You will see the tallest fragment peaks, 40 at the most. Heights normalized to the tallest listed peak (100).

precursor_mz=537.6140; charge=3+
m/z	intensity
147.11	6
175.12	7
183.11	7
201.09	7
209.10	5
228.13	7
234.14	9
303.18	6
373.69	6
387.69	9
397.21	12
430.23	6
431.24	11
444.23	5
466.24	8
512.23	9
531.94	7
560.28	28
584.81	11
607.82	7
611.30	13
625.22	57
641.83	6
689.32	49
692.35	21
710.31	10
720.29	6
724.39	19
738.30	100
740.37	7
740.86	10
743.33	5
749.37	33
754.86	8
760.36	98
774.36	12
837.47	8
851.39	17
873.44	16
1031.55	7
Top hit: LNTNHGHILVDYSK (almost certain, 99%)
PTMs: none
Explained intensity: 32%
Backbone bonds with an ion: 12 of 13
Cleavage: one end was not made by the enzyme
Order not shown by the fragments: G6-H7
Matched peaks:
- 749.37: y13(2+)
- 692.35: y12(2+)
- 724.39: y6
- 611.30: y5
- 774.36: b7
- 397.21: y3
- 584.81: y10(2+)
- 740.86: y13-17(2+)
- 234.14: y2
- 387.69: b7(2+)
- 512.23: y4
- 837.47: y7
- 228.13: b2
- 607.82: b11(2+)
- 531.94: prec-17(3+)
- 740.37: y13-18(2+)
- 1031.55: y9
- 147.11: y1
- 641.83: y11(2+)
- 444.23: b8(2+)

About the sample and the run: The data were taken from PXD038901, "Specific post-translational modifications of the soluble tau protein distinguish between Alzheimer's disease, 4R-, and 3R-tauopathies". The sample is from Homo sapiens. Protein digestion was performed with trypsin. How were the spectra acquired? On Orbitrap Fusion Lumos, using HCD.